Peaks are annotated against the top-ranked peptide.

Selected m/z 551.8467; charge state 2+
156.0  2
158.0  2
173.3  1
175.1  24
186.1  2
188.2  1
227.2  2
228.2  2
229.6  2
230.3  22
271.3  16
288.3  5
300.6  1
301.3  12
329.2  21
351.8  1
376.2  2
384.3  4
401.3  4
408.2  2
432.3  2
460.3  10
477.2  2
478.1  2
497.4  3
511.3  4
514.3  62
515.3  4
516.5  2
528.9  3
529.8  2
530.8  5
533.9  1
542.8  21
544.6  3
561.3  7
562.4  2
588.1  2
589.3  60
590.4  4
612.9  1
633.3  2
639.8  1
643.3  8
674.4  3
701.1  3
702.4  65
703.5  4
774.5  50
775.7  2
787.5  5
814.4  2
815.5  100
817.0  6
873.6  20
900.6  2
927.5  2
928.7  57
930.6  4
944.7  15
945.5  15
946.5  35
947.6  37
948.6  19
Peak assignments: y1 175.1, y2 288.3, y3 401.3, y4 514.3, y5 643.3, y6 774.5, b1 329.2, b2 460.3, b3 589.3, b4 702.4, b5 815.5, b6 928.7, y1-NH3 158.0, y3-NH3 384.3, y4-NH3 497.4, a1 301.3, a3 561.3, a4 674.4, a5 787.5, a6 900.6, parent-H2O^2+ 542.8, y4 isotope 515.3, b3 isotope 590.4, b4 isotope 703.5
First choice: (tmt)-VMELILR - 99%
Mods: a TMT 6/10/11-plex tag on the N-terminus
Monoisotopic mass: 1101.6783 Da
Error: +0.5 ppm
Matched intensity: 68%
Source protein: Oligoendopeptidase F (PAPYR_8097, A0ABQ8UG04)
Organism: Paratrimastix pyriformis
Order not fixed by the main ion series: none

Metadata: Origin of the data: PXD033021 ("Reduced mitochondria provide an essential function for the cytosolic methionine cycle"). The biological source of the sample is Paratrimastix pyriformis. Recorded for this sample: material: cells; tmt channels: differential centrifugation subcellular fractions (LOPIT). Peptides were produced with trypsin as the protease. Fragmentation by CID; spectra measured on Orbitrap Fusion. Fragments were measured at unit resolution, so match them within 0.5 m/z.